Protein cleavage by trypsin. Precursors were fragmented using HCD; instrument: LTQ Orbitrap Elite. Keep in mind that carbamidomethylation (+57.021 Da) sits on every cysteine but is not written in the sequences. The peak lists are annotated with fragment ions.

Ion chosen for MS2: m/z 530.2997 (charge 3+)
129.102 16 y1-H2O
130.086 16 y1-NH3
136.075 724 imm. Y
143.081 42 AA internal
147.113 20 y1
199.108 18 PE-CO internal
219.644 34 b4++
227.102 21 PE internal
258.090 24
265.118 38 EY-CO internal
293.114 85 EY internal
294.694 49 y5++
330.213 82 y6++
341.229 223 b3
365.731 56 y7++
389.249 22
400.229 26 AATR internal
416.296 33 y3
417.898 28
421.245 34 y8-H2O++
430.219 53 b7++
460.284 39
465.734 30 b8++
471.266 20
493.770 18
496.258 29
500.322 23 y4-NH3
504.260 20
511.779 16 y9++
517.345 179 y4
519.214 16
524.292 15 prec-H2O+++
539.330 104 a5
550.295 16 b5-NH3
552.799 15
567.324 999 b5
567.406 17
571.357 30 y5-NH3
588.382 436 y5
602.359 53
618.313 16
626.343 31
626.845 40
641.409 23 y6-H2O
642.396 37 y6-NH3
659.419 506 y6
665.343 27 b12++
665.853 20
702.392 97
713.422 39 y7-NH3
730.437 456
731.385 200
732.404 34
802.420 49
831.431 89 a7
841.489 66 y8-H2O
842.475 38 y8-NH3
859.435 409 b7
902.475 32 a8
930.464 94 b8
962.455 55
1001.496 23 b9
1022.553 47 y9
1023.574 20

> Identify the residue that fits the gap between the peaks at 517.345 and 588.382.
The gap amounts to 71.037; the matching residue is alanine (A) at residue mass 71.037.

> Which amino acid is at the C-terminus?
K, lysine.

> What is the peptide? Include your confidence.
RLAPEYEAAATRLK, very high

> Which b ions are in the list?
b3, b4, b5, b7, b8, b9 and b12.

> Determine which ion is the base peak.
The ion observed at m/z 567.324 is b5. It represents the first 5 residues (RLAPE), charge 1+.

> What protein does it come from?
Protein disulfide-isomerase A3 (PDIA3, P30101), residues 62 to 75.

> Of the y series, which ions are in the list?
y1, y3, y4, y5, y6, y7 and y9.